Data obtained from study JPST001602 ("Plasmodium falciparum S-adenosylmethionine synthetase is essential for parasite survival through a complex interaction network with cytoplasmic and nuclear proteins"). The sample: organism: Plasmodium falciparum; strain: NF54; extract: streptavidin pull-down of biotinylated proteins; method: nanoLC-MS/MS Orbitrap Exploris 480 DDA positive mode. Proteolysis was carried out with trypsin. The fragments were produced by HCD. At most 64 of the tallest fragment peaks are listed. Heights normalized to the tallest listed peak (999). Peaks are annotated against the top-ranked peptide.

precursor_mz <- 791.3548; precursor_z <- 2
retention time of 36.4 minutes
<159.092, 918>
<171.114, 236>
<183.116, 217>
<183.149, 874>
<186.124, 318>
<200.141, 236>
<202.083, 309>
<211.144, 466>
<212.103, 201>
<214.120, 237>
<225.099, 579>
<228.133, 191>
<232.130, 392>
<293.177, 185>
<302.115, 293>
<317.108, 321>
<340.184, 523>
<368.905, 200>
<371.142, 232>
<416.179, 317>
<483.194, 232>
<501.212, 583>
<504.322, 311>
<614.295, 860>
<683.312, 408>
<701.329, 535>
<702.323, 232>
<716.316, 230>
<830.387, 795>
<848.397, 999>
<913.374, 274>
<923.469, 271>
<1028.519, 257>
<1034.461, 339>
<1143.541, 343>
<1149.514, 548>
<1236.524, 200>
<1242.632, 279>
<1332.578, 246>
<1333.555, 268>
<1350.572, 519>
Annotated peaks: 159.092 is W immonium; 202.083 is int(SN); 214.120 is y2-H2O; 225.099 is b2; 232.130 is y2; 302.115 is int(WD); 317.108 is int(DSN); 416.179 is y4-NH3; 483.194 is b4-H2O; 501.212 is b4; 614.295 is b5; 683.312 is b6-H2O; 701.329 is b6; 716.316 is b12-H2O++; 830.387 is b7-H2O; 848.397 is b7; 1149.514 is b9; 1236.524 is b10; 1332.578 is b11-H2O; 1333.555 is b11-NH3; 1350.572 is b11
Sequence: HSFEISFWDSNVN
Match probability: 99%
Next best: none close
Molecular formula: C72H96N18O23 | Calculated monoisotopic mass: 1580.6896 Da | Precursor mass error: +3.5 ppm | Share of listed intensity explained: 61% | Backbone bonds with an ion: 8 of 12 | Neutral mass: 1580.695 Da | Specificity: one end was not made by the enzyme | Order taken from the database: H1-S2, F3-E4, W8-D9, V12-N13